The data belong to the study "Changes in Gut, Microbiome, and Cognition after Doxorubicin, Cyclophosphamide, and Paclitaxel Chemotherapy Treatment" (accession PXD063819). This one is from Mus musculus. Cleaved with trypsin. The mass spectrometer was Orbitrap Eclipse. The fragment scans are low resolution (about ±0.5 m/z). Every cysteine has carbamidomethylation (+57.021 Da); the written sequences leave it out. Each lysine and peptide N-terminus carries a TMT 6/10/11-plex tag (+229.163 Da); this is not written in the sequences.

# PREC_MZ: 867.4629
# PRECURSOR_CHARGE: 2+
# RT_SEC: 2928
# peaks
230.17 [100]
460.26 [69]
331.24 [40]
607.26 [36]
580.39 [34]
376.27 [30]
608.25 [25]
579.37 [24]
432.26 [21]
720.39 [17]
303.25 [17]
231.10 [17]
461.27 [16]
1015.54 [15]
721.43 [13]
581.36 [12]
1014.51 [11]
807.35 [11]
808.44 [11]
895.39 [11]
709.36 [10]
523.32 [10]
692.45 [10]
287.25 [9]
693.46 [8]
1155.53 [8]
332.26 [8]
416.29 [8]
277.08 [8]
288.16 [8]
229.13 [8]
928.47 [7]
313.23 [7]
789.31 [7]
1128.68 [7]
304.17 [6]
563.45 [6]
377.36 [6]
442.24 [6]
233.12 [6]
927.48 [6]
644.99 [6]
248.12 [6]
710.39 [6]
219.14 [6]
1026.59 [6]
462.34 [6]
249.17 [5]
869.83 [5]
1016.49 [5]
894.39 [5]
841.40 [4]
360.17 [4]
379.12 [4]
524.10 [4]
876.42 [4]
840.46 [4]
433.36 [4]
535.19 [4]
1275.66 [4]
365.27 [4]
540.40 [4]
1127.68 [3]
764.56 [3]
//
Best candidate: TEFISSMEGFK
Certainty: confident
Monoisotopic mass: 1732.9112 Da
Precursor mass error: +0.1 ppm
Cleavages seen: 10 of 10
Protein match: Gamma-glutamyl hydrolase (Ggh, Q9Z0L8)
Species: Mus musculus
Neutral mass: 1732.911 Da
Ion assignments:
  303.25 a1
  331.24 b1
  376.27 y1
  377.36 y1 13C
  432.26 a2
  442.24 b2-H2O
  460.26 b2
  461.27 b2 13C
  523.32 y2
  579.37 a3
  580.39 y3
  581.36 y3 13C
  607.26 b3
  692.45 a4
  709.36 y4
  710.39 y4 13C
  720.39 b4
  807.35 b5
  840.46 y5
  876.42 b6-H2O
  894.39 b6
  927.48 y6
  1014.51 y7
  1127.68 y8